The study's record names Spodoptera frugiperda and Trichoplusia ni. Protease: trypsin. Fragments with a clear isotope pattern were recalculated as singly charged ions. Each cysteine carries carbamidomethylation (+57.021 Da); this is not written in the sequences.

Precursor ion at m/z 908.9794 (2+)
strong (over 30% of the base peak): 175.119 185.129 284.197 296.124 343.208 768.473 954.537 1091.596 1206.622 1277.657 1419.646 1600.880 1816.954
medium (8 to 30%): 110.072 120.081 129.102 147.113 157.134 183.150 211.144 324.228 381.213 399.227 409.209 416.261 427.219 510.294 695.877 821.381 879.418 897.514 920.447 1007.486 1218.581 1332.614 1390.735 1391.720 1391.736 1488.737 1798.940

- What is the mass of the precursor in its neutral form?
  1815.944 Da, the result of (m/z minus 1.00728) times 2.

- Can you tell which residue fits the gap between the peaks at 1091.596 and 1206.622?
  That is a gap of 115.026, so it matches aspartate (D) (residue mass 115.027).

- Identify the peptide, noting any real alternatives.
  ESPLLADHGEPAAILQR
Confidence: 99%

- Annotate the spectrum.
  110.072 H immonium; 157.134 internal LA-CO; 175.119 y1; 183.150 internal PL-CO; 185.129 internal LA; 211.144 internal PL; 296.124 b3-H2O; 324.228 internal PLL; 399.227 a4; 409.209 b4-H2O; 416.261 y3; 427.219 b4; 510.294 internal PLLAD; 695.877 y13^2; 768.473 y7; 897.514 y8; 920.447 b9; 954.537 y9; 1091.596 y10; 1206.622 y11; 1277.657 y12; 1390.735 y13; 1391.736 y13 M+1; 1600.880 y15; 1816.954 precursor

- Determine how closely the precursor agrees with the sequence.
  The calculated m/z is 908.9812, so the error is -2.0 ppm.

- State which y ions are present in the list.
  y1, y3, y7, y8, y9, y10, y11, y12, y13 and y15.

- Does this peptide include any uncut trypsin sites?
  No, none.

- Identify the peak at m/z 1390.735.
  Ion y13 is the peak at m/z 1390.735: the last 13 residues (LADHGEPAAILQR), charge 1+.